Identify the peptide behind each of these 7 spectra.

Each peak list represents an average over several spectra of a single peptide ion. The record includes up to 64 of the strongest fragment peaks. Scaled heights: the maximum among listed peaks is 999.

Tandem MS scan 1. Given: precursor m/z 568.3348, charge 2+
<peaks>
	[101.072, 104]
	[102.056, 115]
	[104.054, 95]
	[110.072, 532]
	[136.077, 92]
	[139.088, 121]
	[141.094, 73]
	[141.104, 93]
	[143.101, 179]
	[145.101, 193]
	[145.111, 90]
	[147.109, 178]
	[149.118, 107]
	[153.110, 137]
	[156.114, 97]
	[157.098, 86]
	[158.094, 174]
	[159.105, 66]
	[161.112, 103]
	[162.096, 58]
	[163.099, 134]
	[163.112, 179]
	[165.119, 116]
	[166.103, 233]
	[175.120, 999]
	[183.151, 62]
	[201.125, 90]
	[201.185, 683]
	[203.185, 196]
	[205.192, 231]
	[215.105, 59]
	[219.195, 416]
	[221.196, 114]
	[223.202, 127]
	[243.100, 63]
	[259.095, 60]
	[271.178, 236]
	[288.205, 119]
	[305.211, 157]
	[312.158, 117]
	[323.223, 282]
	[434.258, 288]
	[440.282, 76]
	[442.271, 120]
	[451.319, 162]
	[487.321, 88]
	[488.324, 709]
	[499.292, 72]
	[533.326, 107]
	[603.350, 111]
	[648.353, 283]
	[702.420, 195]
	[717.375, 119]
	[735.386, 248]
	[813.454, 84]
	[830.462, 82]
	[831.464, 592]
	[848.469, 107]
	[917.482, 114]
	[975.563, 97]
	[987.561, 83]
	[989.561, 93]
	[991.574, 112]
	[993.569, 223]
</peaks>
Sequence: [iTRAQ8plex]-EVDSIIR
Est. probability: 0.99
Peak assignments: {"y1 +R": 175.120, "y2 +I": 288.205, "y4 +SI": 488.324, "y5 +D": 603.350, "y6 +V": 702.420, "b1 +[iTRAQ8plex]-E": 434.258, "b2 +V": 533.326, "b3 +D": 648.353, "b4 +S": 735.386, "b5 +I": 848.469, "y1-NH3": 158.094, "y2-NH3": 271.178, "b4-H2O": 717.375, "b5-H2O": 830.462, "immonium E": 102.056, "tag ion": 305.211}

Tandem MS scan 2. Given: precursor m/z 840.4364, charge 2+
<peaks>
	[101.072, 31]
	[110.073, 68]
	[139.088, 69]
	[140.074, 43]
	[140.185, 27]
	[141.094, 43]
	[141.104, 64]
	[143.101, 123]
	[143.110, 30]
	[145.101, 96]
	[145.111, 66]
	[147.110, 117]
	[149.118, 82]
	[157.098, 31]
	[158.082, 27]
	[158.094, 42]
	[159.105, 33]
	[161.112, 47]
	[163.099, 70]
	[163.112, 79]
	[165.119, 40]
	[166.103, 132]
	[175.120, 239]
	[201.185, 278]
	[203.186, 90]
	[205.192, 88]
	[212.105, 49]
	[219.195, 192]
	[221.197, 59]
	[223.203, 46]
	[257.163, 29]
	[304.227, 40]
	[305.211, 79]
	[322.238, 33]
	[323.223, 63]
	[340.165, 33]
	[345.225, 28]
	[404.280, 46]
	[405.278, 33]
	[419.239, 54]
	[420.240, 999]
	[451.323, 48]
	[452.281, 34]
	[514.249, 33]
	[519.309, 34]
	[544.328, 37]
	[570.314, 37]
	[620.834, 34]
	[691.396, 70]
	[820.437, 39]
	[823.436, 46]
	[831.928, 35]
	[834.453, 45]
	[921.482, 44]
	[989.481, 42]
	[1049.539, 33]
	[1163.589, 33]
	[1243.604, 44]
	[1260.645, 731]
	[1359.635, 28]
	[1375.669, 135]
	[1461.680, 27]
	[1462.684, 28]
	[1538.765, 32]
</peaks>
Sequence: [iTRAQ8plex]-DPNQTEFAQAVR
Est. probability: 0.99
Peak assignments: {"y1 +R": 175.120, "y3 +AV": 345.225, "y5 +AQ": 544.328, "y6 +F": 691.396, "y7 +E": 820.437, "y8 +T": 921.482, "y9 +Q": 1049.539, "y10 +N": 1163.589, "y11 +P": 1260.645, "b1 +[iTRAQ8plex]-D": 420.240, "b6": 989.481, "y1-NH3": 158.094, "y2-NH3": 257.163, "y11-NH3": 1243.604, "p-NH3(2+)": 831.928, "int(PN)": 212.105, "int(PNQ)": 340.165, "immonium Q": 101.072, "tag ion": 305.211}

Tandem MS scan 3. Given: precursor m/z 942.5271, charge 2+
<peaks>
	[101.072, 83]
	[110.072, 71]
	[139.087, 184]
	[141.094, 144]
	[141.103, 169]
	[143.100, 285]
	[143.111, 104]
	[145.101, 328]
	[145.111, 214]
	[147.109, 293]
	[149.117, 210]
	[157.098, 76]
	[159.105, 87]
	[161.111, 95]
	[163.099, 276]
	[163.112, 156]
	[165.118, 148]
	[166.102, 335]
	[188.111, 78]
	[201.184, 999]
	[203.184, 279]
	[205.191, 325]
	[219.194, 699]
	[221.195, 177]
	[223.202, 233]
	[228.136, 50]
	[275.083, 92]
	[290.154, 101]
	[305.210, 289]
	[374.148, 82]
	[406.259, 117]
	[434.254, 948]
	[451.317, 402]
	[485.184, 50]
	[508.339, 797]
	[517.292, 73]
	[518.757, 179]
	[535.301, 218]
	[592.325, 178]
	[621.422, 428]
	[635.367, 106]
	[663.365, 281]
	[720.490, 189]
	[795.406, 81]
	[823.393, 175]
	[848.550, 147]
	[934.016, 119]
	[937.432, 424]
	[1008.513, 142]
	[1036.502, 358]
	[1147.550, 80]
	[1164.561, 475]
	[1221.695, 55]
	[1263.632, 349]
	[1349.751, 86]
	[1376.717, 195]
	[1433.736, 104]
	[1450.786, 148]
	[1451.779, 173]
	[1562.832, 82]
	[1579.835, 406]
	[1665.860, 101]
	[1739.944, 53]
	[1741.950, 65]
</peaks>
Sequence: [iTRAQ8plex]-ETGAC[Carbamidomethyl]NVQVIGK[iTRAQ8plex]
Est. probability: 0.99
Peak assignments: {"y1 +K[iTRAQ8plex]": 451.317, "y2 +G": 508.339, "y3 +I": 621.422, "y4 +V": 720.490, "y5 +Q": 848.550, "y8 +C[Carbamidomethyl]NV": 1221.695, "y10 +GA": 1349.751, "y11 +T": 1450.786, "b1 +[iTRAQ8plex]-E": 434.254, "b2 +T": 535.301, "b3 +G": 592.325, "b4 +A": 663.365, "b5 +C[Carbamidomethyl]": 823.393, "b6 +N": 937.432, "b7 +V": 1036.502, "b8 +Q": 1164.561, "b9 +V": 1263.632, "b10 +I": 1376.717, "b11 +G": 1433.736, "b2-H2O": 517.292, "a1": 406.259, "a4": 635.367, "a5": 795.406, "a7": 1008.513, "p-NH3(2+)": 934.016, "int(VQ)": 228.136, "int(C[Carbamidomethyl]N)": 275.083, "int(C[Carbamidomethyl]NV)": 374.148, "immonium Q": 101.072, "tag ion": 305.210, "y11+i": 1451.779}

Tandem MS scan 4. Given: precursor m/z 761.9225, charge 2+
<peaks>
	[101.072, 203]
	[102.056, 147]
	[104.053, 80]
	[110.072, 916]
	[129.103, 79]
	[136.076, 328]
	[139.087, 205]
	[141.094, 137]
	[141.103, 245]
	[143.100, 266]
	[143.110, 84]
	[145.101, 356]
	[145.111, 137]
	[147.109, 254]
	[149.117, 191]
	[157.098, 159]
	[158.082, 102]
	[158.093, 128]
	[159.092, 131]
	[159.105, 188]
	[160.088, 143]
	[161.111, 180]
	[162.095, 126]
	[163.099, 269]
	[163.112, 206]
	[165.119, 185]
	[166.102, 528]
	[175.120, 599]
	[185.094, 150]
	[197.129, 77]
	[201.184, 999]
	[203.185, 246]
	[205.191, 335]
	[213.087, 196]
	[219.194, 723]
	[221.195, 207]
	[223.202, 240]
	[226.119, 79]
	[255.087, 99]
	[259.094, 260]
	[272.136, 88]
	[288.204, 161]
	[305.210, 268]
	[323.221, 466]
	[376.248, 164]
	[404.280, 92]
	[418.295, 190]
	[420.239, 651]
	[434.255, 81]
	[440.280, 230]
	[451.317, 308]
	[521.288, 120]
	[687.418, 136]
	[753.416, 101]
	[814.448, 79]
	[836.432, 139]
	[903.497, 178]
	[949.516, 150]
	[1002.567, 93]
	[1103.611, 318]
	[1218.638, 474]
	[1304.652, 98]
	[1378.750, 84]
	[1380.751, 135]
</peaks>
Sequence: [iTRAQ8plex]-DTVSELLTANR
Est. probability: 0.99
Peak assignments: {"y1 +R": 175.120, "y6": 687.418, "y8 +SE": 903.497, "y9 +V": 1002.567, "y10 +T": 1103.611, "b1 +[iTRAQ8plex]-D": 420.239, "b2 +T": 521.288, "b5 +VSE": 836.432, "b6 +L": 949.516, "y1-NH3": 158.093, "y2-NH3": 272.136, "p-NH3(2+)": 753.416, "immonium E": 102.056, "tag ion": 305.210}

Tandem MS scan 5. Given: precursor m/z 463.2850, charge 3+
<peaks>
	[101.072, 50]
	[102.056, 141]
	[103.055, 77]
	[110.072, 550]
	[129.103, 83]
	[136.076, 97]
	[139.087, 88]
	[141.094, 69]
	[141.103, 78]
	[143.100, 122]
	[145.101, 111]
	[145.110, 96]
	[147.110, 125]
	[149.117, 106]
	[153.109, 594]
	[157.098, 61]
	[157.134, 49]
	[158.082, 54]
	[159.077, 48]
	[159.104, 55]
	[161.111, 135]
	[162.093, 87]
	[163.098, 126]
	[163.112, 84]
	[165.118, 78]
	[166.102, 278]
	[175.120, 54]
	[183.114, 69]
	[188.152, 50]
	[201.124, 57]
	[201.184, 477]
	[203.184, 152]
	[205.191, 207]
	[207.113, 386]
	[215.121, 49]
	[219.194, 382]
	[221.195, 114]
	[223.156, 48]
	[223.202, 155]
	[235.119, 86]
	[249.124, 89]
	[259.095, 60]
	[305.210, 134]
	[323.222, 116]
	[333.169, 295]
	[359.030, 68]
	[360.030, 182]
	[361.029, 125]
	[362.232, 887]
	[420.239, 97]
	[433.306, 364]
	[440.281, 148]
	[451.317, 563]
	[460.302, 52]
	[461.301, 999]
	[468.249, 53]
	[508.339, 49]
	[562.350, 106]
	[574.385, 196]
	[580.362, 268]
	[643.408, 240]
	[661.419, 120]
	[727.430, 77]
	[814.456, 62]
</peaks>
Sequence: [iTRAQ8plex]-GVISFEK[iTRAQ8plex]
Est. probability: 0.99
Peak assignments: {"y1 +K[iTRAQ8plex]": 451.317, "y2 +E": 580.362, "y3 +F": 727.430, "y4 +S": 814.456, "b1 +[iTRAQ8plex]-G": 362.232, "b2 +V": 461.301, "b3 +I": 574.385, "b4 +S": 661.419, "y2-H2O": 562.350, "b4-H2O": 643.408, "a2": 433.306, "immonium E": 102.056, "tag ion": 305.210}

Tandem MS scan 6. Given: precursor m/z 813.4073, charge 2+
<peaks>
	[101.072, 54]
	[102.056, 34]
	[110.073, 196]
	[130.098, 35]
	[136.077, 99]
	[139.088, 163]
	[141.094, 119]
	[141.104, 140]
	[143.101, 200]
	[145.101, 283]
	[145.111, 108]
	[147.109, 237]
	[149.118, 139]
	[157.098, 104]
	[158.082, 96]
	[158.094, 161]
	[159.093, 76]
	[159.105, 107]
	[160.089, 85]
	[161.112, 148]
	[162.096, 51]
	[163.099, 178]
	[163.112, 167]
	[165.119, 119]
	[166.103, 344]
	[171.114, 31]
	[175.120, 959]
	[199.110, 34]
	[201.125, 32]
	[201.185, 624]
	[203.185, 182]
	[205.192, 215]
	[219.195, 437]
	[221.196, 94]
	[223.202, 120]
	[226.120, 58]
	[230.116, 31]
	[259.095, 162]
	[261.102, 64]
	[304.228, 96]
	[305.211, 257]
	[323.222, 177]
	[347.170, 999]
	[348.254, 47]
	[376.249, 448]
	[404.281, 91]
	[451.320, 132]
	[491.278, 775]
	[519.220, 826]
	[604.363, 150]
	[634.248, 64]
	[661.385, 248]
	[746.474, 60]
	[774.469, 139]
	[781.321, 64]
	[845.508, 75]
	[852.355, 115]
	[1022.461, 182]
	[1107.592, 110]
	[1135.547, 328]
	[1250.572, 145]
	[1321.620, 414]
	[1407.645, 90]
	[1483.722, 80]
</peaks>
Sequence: [iTRAQ8plex]-ADLGIAFDGDGDR
Est. probability: 0.99
Peak assignments: {"y1 +R": 175.120, "y3 +GD": 347.170, "y5 +GD": 519.220, "y6 +D": 634.248, "y7 +F": 781.321, "y8 +A": 852.355, "y10 +GI": 1022.461, "y11 +L": 1135.547, "y12 +D": 1250.572, "b1 +[iTRAQ8plex]-A": 376.249, "b2 +D": 491.278, "b3 +L": 604.363, "b4 +G": 661.385, "b5 +I": 774.469, "b6 +A": 845.508, "y1-NH3": 158.094, "a1": 348.254, "a5": 746.474, "int(LG)": 171.114, "tag ion": 305.211}

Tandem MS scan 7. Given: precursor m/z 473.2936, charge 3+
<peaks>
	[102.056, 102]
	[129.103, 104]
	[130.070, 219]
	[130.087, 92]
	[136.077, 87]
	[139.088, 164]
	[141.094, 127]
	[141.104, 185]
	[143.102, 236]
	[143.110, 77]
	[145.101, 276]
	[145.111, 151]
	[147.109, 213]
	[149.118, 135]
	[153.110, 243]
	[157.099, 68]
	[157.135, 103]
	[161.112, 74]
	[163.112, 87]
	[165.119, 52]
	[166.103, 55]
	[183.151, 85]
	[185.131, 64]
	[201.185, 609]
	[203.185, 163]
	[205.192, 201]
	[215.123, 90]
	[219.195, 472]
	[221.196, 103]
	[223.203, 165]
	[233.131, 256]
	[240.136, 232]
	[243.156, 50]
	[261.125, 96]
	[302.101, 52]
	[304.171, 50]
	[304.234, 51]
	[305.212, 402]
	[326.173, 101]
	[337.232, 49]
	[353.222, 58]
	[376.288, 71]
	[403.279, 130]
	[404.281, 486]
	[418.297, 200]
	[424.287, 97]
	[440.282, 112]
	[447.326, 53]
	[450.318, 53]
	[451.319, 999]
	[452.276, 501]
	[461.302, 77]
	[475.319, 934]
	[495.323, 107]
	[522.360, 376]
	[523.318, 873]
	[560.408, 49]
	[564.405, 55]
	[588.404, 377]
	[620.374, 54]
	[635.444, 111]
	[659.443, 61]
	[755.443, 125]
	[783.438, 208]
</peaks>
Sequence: [iTRAQ8plex]-FAPYLAK[iTRAQ8plex]
Est. probability: 0.99
Peak assignments: {"y1 +K[iTRAQ8plex]": 451.319, "y2 +A": 522.360, "y3 +L": 635.444, "b1 +[iTRAQ8plex]-F": 452.276, "b2 +A": 523.318, "b3 +P": 620.374, "b4 +Y": 783.438, "a1": 424.287, "a2": 495.323, "a4": 755.443, "immonium Y": 136.077, "tag ion": 305.212}

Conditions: The sample was prepared from Escherichia coli. Precursors were fragmented using HCD.